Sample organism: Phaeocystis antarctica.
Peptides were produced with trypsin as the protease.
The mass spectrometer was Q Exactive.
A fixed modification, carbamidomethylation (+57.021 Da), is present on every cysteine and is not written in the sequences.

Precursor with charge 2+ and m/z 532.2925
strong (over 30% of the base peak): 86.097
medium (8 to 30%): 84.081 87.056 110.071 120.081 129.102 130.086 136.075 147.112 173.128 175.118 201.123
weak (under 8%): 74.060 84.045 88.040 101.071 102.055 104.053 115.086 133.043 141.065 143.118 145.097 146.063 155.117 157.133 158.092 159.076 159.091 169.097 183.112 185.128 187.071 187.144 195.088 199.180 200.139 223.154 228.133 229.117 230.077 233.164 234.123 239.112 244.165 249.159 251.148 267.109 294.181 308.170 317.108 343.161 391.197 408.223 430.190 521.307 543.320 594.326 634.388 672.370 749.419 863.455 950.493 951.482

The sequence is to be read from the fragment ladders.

For the precursor at m/z 532.2925 in charge state 2+, the neutral mass is 1062.570 Da.

Starting from water plus a proton (19.018), the y series reads from the C-terminus:
y1 147.112: +128.094 = K
y2 294.181: +147.069 = F
y3 408.223: +114.042 = N
y4 521.307: +113.084 = L/I
y5 634.388: +113.081 = L/I
y6 749.419: +115.031 = D
y7 863.455: +114.036 = N
y8 950.493: +87.038 = S
From the end of the y ladder to the whole peptide (MH+): 113.08 = L/I

Starting from a proton (1.007), the b series reads from the N-terminus:
b2 201.123: +200.116 = tentatively L/I + S, or T + V, order unknown
b4 430.190: +229.067 = tentatively D + N, order unknown

Assigned peptide LSNDLINFK, theoretical mass 1062.571 Da. The mass differences alone cannot distinguish L from I.

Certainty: 0.99
Labelled peaks:
  86.097 imm. L/I
  129.102 y1-H2O
  120.081 imm. F
  84.081 imm. K-NH3
  201.123 b2
  173.128 a2
  147.112 y1
  130.086 y1-NH3
  87.056 imm. N
  408.223 y3
  950.493 y8
  294.181 y2
  343.161 int NDL
  521.307 y4
  391.197 y3-NH3
  317.108 int SND
  634.388 y5
  228.133 int IN
  230.077 int ND
  229.117 int DL
  430.190 b4
  200.139 int IN-CO
  183.112 b2-H2O
  863.455 y7
  749.419 y6
  88.040 imm. D